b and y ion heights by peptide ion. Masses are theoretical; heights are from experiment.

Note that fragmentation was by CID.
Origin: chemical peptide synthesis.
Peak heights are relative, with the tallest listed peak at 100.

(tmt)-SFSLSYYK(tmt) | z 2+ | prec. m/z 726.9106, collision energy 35
317.202,34 <b1+>
376.276,100 <y1+>
464.271,25 <b2+>
539.339,67 <y2+>
551.303,48 <b3+>
664.387,55 <b4+>
702.402,62 <y3+>
751.419,40 <b5+>
789.434,92 <y4+>
902.518,32 <y5+>
914.482,28 <b6+>
989.551,43 <y6+>
1077.545,90 <b7+>
1136.619,31 <y7+>

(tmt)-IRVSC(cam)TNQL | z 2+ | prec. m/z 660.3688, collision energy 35
260.160,1 <y2+>
343.254,2 <b1+>
423.247,1 <b5++>
473.771,2 <b6++>
499.355,3 <b2+>
530.792,10 <b7++>
594.821,100 <b8++>
598.424,2 <b3+>
685.456,2 <b4+>
946.534,3 <b6+>
977.483,3 <y8+>
1060.577,9 <b7+>

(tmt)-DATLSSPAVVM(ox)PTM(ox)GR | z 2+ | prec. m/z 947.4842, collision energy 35
345.197,44 <b1+>
416.234,22 <b2+>
517.282,44 <b3+>
577.276,22 <y5+>
630.366,67 <b4+>
717.398,78 <b5+>
724.312,22 <y6+>
804.430,100 <b6+>
823.380,11 <y7+>
972.520,22 <b8+>
1071.588,67 <b9+>
1090.538,56 <y10+>
1170.657,78 <b10+>
1177.570,33 <y11+>
1264.602,33 <y12+>
1317.692,44 <b11+>
1377.687,11 <y13+>
1414.745,11 <b12+>
1549.771,11 <y15+>

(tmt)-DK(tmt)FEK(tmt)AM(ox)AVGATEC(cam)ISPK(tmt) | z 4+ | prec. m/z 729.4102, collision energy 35
237.168,3 <y2++>
280.684,2 <y3++>
345.197,2 <b1+>
376.276,14 <y1+>
417.241,1 <y5++>
473.328,42 <y2+>
489.787,2 <b4++>
542.316,3 <b8+++>
560.361,40 <y3+>
575.339,5 <b9+++>
594.346,2 <b10+++>
618.025,5 <b11+++>
645.850,4 <y10++>
651.708,10 <b12+++>
673.445,14 <y4+>
689.372,6 <y15+++>
694.722,30 <b13+++>
702.455,3 <b2+>
703.934,3 <b6++>
748.065,54 <b14+++>
777.452,2 <b7++>
785.760,68 <b15+++>
812.970,2 <b8++>
814.771,100 <b16+++>
833.475,7 <y5+>
857.481,2 <y17+++>
862.505,6 <b9++>
891.015,3 <b10++>
926.534,4 <b11++>
962.518,2 <y6+>
969.034,1 <y14++>
977.058,5 <b12++>
978.566,2 <b4+>
1041.579,10 <b13++>
1121.594,9 <b14++>
1178.136,7 <b15++>
1221.652,3 <b16++>